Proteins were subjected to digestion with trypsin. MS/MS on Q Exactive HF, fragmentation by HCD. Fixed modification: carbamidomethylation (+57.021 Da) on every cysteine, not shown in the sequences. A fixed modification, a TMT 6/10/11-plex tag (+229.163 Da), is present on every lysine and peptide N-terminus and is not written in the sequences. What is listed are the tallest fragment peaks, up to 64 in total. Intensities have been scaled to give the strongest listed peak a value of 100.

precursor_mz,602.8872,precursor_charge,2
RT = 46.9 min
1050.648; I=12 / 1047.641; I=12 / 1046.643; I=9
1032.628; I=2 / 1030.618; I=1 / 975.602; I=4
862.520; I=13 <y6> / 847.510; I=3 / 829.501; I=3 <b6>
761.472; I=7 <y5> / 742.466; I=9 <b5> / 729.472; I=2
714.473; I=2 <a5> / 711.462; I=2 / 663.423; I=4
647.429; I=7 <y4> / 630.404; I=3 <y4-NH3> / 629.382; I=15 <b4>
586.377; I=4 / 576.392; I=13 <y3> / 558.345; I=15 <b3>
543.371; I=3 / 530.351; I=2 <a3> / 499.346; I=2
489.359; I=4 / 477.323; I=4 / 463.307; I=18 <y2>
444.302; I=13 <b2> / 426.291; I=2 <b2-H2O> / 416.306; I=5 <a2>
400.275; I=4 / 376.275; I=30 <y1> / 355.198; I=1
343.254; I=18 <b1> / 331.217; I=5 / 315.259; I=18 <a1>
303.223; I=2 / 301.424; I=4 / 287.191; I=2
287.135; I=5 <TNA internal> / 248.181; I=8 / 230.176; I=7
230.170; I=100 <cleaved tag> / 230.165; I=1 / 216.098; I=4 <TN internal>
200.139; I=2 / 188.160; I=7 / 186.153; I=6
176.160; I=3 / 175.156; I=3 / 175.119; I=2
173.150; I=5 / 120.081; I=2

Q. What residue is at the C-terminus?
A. Lysine (K).

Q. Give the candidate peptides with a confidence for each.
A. LTNALSK (confidence 99%)